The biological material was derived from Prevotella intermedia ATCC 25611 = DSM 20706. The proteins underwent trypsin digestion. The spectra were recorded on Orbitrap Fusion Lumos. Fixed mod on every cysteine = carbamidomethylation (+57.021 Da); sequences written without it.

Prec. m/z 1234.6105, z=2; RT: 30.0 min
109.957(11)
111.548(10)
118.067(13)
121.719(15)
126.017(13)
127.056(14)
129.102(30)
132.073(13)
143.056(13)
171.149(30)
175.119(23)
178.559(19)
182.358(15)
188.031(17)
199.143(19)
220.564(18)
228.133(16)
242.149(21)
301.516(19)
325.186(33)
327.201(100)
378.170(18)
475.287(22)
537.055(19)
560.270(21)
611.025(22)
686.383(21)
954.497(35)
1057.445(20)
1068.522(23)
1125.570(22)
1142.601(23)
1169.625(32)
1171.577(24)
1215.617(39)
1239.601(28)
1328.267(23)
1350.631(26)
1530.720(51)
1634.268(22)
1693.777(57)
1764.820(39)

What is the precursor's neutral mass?
Neutral mass = 2 × (m/z − 1.00728) = 2467.206 Da.

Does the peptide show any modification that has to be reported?
No modifications to list.

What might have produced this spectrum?
VVQLTYAYYQNGNHNIDKAEK
Conf.: 99%
Competing matches: none found

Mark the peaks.
475.287: y4
954.497: y8
1125.570: y10
1239.601: y11
1530.720: y13
1693.777: y14
1764.820: y15
199.143: b2
327.201: b3
129.102: y1-H2O
1350.631: y12-NH3
686.383: b6-H2O
171.149: a2
228.133: int VQ
242.149: int QL

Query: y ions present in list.
y4, y8, y10, y11, y13, y14 and y15.

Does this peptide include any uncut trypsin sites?
Count: 1. Location: after K18.